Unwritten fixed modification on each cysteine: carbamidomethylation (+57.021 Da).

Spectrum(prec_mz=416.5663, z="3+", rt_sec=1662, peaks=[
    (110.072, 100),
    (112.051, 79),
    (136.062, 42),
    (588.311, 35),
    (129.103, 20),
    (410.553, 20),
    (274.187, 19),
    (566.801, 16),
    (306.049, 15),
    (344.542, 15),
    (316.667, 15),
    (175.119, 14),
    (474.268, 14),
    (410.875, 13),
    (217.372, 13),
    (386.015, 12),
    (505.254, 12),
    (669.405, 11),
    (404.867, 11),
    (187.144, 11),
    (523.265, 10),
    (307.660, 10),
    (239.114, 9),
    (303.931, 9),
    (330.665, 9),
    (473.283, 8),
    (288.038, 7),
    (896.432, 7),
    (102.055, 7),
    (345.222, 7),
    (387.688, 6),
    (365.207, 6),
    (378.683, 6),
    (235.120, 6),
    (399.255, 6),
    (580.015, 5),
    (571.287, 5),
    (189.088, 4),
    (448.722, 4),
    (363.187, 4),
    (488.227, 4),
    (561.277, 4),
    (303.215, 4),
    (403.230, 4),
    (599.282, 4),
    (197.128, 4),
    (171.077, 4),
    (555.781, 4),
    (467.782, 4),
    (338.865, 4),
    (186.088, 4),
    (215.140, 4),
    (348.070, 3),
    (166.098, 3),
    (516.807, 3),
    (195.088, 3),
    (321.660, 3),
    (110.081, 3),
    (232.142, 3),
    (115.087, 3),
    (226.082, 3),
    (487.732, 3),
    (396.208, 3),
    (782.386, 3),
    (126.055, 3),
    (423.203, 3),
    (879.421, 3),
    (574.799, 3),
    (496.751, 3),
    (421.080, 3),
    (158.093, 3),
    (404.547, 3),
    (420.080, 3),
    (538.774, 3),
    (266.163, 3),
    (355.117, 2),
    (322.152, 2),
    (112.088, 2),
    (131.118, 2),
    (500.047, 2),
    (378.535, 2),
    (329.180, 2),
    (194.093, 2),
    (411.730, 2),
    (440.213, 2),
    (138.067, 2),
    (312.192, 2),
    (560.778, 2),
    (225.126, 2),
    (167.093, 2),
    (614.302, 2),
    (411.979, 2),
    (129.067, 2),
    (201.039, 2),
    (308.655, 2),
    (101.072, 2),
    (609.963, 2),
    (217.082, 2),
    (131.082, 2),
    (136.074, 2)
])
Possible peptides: {"ESPHKPVQLGR": "high"}
PTMs: none
Error: -0.9 ppm
Share of listed intensity explained: 25%
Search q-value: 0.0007
Order not fixed by the main ion series: E1-S2, P6-V7
Assigned peaks: 101.072 (immonium Q); 102.055 (a1); 110.072 (immonium H); 112.088 (immonium R-NH3); 158.093 (y1-NH3); 175.119 (y1); 189.088 (a2); 217.082 (b2); 232.142 (y2); 312.192 (y8^3); 322.152 (internal SPH); 344.542 (y9^3); 345.222 (y3); 399.255 (y7^2); 467.782 (y8^2); 473.283 (y4); 561.277 (b5-H2O); 669.405 (y6)

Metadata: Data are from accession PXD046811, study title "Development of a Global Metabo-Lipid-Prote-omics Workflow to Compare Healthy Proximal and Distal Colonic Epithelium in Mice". This sample is of Mus musculus origin. The protein sample was treated with trypsin for digestion. Mass spectrometer Q Exactive HF-X, fragmentation HCD.